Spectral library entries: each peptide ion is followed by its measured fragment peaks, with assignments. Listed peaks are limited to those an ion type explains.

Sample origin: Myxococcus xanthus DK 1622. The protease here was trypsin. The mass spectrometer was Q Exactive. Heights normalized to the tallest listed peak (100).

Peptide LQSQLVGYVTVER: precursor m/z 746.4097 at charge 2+
136.076 [28] imm Y | 157.109 [4] y1-H2O+ |
158.092 [4] y1-NH3+ | 175.119 [39] y1+ |
198.087 [5] QS-H2O internal | 201.123 [12] VT internal |
216.098 [37] QS internal | 225.124 [22] b2-NH3+ |
242.150 [58] b2+ | 329.181 [31] b3+ |
428.250 [5] SQLV internal | 440.213 [12] b4-NH3+ |
457.238 [5] b4+ | 504.278 [15] y4+ |
570.324 [4] b5+ | 603.350 [11] y5+ |
766.407 [15] y6+ | 823.430 [100] y7+ |
922.499 [75] y8+ | 1035.580 [34] y9+ |
1163.630 [11] y10+ | 1250.675 [89] y11+
Probability correct: 99%

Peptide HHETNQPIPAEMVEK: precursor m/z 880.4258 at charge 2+
129.102 [12] y1-H2O+ | 130.086 [9] y1-NH3+ |
147.113 [18] y1+ | 169.098 [8] PA internal |
247.130 [10] a2+ | 258.144 [27] y2-H2O+ |
267.109 [12] HE internal | 275.125 [93] b2+ |
276.156 [21] y2+ | 298.140 [36] PAE internal |
375.224 [17] y3+ | 386.157 [29] b3-H2O+ |
404.168 [15] b3+ | 429.180 [23] PAEM internal |
479.232 [8] b8++ | 506.266 [21] y4+ |
528.249 [17] PAEMV internal | 563.276 [5] b10++ |
619.256 [11] b5+ | 627.795 [16] b11++ |
635.310 [7] y5+ | 657.296 [11] PAEMVE internal |
693.322 [5] b12++ | 706.352 [5] y6+ |
730.295 [6] b6-NH3+ | 747.316 [40] b6+ |
785.385 [6] y7-H2O+ | 802.898 [7] y14-H2O++ |
803.396 [100] y7+ | 811.897 [27] y14++ |
844.373 [3] b7+ | 871.418 [12] precursor-H2O++ |
929.460 [11] a8+ | 939.446 [7] b8-H2O+ |
940.436 [7] b8-NH3+ | 957.453 [76] b8+ |
1013.534 [45] y9+ | 1124.578 [7] y10-NH3+ |
1125.559 [6] b10+ | 1254.600 [11] b11+ |
1356.678 [17] y12+ | 1385.622 [9] b12+ |
1467.716 [5] y13-H2O+ | 1468.721 [5] y13-NH3+ |
1484.697 [8] b13+ | 1485.722 [40] y13+ |
1613.748 [5] b14+
Probability correct: 99%

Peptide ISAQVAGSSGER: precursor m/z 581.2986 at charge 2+
84.045 [15] imm E-H2O | 86.097 [79] imm L/I |
101.072 [36] imm Q | 102.056 [11] imm E |
112.088 [5] imm R-NH3 | 131.081 [15] SA-CO internal |
141.066 [12] SA-H2O internal | 158.093 [3] y1-NH3+ |
159.076 [17] SA internal | 173.128 [19] a2+ |
175.119 [31] y1+ | 183.113 [22] b2-H2O+ |
200.103 [32] AQ internal | 200.140 [6] QV-CO internal |
201.123 [25] b2+ | 228.134 [5] QV internal |
254.150 [16] b3-H2O+ | 287.136 [25] y2-NH3+ |
299.171 [4] AQV internal | 386.203 [6] SAQV internal |
400.219 [13] b4+ | 436.716 [6] y9-H2O++ |
448.216 [5] y4+ | 535.246 [5] y5+ |
592.268 [43] y6+ | 663.306 [100] y7+ |
762.373 [48] y8+ | 890.425 [19] y9+ |
961.466 [16] y10+ | 1048.499 [21] y11+
Probability correct: 99%

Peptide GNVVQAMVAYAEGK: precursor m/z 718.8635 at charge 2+
101.071 [8] imm Q | 102.056 [9] imm E |
104.053 [4] imm M | 129.102 [25] y1-H2O+ |
136.076 [22] imm Y | 143.118 [6] VA-CO internal |
147.113 [8] y1+ | 155.045 [10] b2-NH3+ |
171.113 [4] VA internal | 172.072 [100] b2+ |
186.124 [6] y2-H2O+ | 200.103 [5] QA internal |
204.134 [21] y2+ | 214.119 [5] NV internal |
228.134 [13] VQ internal | 235.108 [4] AY internal |
243.146 [28] a3+ | 271.140 [97] b3+ |
299.172 [5] VQA internal | 302.153 [5] AMV internal |
315.167 [10] y3-H2O+ | 333.177 [10] y3+ |
342.213 [4] a4+ | 353.184 [4] b4-NH3+ |
370.210 [11] b4+ | 373.192 [7] AMVA internal |
404.214 [20] y4+ | 430.209 [5] VQAM internal |
567.277 [17] y5+ | 638.315 [24] y6+ |
737.388 [17] y7+ | 868.425 [20] y8+ |
939.462 [33] y9+ | 1049.506 [5] y10-H2O+ |
1050.489 [16] y10-NH3+ | 1067.518 [29] y10+ |
1166.588 [17] y11+
Probability correct: 99%